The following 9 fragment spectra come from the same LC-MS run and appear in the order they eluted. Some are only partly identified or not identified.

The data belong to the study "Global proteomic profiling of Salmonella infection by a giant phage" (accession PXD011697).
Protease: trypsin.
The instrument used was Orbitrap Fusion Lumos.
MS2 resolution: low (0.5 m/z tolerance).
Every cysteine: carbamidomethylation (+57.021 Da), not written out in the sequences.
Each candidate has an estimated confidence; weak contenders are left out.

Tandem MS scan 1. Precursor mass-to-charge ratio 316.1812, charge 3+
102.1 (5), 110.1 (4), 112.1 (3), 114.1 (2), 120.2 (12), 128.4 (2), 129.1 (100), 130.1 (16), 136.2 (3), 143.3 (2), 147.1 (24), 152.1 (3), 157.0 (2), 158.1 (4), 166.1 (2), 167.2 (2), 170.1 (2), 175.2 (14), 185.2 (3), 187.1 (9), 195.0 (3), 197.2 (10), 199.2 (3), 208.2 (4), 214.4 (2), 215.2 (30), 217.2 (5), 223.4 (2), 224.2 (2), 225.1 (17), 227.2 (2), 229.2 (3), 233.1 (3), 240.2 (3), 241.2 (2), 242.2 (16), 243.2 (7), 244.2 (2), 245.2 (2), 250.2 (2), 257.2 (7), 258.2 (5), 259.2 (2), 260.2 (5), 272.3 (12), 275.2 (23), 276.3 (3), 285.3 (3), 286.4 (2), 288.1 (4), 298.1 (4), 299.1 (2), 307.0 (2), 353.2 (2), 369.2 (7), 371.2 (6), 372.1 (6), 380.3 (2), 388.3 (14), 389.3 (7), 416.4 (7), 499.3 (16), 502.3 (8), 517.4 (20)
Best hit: none found

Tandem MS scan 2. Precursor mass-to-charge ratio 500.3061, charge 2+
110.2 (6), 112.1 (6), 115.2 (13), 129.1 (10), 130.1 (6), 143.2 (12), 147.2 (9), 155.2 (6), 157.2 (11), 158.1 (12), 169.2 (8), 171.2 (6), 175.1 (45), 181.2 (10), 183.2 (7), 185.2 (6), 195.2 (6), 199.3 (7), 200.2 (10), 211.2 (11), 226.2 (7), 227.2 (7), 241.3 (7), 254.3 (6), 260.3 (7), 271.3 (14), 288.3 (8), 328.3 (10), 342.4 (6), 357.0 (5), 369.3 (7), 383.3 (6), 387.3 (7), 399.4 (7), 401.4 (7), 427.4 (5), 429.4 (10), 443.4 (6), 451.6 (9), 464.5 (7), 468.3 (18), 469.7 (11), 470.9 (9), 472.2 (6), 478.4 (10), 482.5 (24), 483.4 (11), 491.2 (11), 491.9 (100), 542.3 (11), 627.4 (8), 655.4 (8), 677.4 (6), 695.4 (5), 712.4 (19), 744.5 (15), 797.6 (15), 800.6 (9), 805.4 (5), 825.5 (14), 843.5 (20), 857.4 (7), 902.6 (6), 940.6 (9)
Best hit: RVGTQLGLR
Confidence: favoured
Annotated peaks: 129.1 (a1), 157.2 (y1-H2O), 158.1 (y1-NH3), 175.1 (y1), 271.3 (y2-NH3), 288.3 (y2), 328.3 (y3-NH3 or b6(2+)), 491.2 (precursor-H2O(2+)), 542.3 (b5), 627.4 (a6), 655.4 (b6), 695.4 (b7-NH3), 712.4 (b7), 744.5 (y7), 825.5 (b8), 843.5 (y8)

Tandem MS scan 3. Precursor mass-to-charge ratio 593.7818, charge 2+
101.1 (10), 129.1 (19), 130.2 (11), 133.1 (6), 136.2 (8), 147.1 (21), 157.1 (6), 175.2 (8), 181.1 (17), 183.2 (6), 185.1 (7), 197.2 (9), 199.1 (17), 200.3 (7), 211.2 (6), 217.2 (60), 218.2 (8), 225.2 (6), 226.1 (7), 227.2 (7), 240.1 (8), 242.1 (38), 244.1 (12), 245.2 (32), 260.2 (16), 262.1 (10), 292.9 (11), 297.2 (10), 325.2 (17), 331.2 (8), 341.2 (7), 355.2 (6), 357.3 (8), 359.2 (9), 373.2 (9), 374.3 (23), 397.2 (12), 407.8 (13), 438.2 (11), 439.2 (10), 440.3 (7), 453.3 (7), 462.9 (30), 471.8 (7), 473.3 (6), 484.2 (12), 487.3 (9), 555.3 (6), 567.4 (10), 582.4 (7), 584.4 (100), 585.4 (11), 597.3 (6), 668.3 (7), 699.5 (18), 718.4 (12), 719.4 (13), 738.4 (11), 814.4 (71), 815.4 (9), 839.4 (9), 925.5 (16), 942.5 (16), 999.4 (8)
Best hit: DEQDDPLNLK
Confidence: secure
Calculated mass: 1185.5513 Da
Matched intensity: 58%
Bond coverage: 8 of 9
Annotated peaks: 129.1 (y1-H2O), 147.1 (y1), 217.2 (a2), 227.2 (b2-H2O), 242.1 (y2-H2O), 245.2 (b2), 260.2 (y2), 292.9 (y5(2+)), 341.2 (y6-H2O(2+)), 355.2 (b3-H2O), 357.3 (y3-NH3), 373.2 (b3), 374.3 (y3), 407.8 (y7(2+)), 471.8 (y8(2+)), 487.3 (y4), 567.4 (y5-NH3), 584.4 (y5), 585.4 (y5 isotope), 699.5 (y6), 814.4 (y7), 815.4 (y7 isotope), 925.5 (y8-NH3), 942.5 (y8)

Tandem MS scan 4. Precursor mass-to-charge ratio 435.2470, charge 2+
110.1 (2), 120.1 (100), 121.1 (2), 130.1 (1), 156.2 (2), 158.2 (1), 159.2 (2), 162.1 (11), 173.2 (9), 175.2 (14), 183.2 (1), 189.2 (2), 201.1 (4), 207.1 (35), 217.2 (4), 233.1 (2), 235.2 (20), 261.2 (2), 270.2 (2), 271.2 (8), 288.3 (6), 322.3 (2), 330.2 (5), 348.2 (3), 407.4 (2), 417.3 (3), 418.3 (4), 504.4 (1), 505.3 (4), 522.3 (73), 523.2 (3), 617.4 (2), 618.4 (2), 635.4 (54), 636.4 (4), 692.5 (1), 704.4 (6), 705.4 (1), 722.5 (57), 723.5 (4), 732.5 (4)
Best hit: FSISFIR
Confidence: probable
Calculated mass: 868.4807 Da
Matched intensity: 65%
Bond coverage: 5 of 6
Annotated peaks: 175.2 (y1), 207.1 (a2), 217.2 (b2-H2O), 235.2 (b2), 271.2 (y2-NH3), 288.3 (y2), 330.2 (b3-H2O), 348.2 (b3), 505.3 (y4-NH3), 522.3 (y4), 523.2 (y4 isotope), 617.4 (y5-H2O), 635.4 (y5), 636.4 (y5 isotope), 704.4 (y6-H2O), 722.5 (y6), 723.5 (y6 isotope)

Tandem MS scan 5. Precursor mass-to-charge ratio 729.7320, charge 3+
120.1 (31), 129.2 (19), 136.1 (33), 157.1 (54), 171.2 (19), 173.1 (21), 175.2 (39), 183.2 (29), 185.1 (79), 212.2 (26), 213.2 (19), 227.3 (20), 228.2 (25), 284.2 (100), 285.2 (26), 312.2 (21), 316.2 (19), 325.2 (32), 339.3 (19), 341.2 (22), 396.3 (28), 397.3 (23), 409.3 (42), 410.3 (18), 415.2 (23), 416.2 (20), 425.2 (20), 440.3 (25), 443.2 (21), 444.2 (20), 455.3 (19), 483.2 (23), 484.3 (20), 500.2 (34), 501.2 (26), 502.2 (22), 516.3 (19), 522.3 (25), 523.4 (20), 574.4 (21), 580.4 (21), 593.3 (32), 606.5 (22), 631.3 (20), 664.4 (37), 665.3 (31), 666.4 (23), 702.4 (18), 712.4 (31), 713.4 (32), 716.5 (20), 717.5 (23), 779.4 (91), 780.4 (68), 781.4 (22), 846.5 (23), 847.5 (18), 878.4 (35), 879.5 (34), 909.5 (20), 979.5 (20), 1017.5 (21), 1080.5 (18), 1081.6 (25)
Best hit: AIVMPNLASPITTVDAAIAYR
Confidence: probable
Calculated mass: 2186.1769 Da
Matched intensity: 34%
Bond coverage: 12 of 20
Annotated peaks: 136.1 (Y immonium), 157.1 (y1-H2O or a2), 175.2 (y1), 185.1 (b2), 284.2 (b3), 409.3 (y3), 415.2 (b4), 522.3 (y4), 593.3 (y5), 664.4 (y6), 779.4 (y7), 878.4 (y8), 979.5 (y9), 1080.5 (y10)

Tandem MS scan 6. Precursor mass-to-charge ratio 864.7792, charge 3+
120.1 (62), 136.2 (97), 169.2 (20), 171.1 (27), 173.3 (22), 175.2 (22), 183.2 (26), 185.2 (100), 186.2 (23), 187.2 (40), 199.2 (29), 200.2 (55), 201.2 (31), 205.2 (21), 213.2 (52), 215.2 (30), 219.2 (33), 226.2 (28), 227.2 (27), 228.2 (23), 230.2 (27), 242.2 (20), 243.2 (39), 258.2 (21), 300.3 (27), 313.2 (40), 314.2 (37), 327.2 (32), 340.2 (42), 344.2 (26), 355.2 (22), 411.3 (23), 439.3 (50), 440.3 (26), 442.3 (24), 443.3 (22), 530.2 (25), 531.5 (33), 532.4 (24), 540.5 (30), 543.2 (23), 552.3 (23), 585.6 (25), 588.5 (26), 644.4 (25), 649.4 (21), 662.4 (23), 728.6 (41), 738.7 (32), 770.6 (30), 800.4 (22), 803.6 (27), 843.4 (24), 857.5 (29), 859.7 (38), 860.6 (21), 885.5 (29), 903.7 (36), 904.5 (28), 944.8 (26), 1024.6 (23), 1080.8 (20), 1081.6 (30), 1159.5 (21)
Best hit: not identified

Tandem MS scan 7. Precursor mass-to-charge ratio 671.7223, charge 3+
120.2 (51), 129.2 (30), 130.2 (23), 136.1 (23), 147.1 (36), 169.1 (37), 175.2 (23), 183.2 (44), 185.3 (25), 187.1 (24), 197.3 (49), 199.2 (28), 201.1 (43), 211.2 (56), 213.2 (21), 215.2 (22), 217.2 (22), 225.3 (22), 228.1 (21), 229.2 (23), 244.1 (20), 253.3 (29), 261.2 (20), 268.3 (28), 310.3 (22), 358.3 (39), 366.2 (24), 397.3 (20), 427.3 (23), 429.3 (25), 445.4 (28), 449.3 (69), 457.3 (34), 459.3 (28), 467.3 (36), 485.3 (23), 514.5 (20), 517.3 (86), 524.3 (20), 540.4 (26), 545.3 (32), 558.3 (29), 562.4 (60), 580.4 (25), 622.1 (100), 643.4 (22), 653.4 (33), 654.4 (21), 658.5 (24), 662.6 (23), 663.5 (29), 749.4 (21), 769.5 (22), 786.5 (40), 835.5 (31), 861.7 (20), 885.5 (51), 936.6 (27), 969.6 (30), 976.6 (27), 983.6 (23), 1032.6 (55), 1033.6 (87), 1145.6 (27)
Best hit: unassigned

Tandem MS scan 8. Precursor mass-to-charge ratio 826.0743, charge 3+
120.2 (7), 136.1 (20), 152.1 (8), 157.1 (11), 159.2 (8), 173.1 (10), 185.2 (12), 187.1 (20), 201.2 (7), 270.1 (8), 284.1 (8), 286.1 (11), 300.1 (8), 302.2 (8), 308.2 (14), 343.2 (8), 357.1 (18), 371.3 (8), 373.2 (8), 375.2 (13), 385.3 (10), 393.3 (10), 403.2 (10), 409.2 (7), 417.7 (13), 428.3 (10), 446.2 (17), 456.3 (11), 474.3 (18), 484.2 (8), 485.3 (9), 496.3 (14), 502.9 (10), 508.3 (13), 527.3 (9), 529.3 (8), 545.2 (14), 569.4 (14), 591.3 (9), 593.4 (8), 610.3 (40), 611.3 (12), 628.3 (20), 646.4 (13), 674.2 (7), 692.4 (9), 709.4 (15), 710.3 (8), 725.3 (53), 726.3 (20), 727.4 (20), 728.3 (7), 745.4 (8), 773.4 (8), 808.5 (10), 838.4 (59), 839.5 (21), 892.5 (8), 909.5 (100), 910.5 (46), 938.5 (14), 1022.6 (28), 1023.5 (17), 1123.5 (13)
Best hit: no reliable match

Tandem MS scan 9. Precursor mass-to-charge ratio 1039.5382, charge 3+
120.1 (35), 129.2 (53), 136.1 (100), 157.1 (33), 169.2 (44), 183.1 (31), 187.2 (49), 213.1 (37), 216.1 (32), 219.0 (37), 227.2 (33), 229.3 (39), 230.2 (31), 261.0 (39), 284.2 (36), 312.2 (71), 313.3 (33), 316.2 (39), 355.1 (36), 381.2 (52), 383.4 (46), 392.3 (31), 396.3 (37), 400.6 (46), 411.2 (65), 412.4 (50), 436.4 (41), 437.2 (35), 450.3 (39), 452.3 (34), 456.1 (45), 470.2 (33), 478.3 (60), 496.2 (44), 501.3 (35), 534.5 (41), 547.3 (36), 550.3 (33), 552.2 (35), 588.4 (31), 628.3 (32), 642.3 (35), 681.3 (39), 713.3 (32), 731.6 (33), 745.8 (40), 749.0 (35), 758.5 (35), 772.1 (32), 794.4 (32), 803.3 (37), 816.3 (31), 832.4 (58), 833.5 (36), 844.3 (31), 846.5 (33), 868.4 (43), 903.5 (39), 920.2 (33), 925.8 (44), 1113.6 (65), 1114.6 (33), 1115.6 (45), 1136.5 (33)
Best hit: unassigned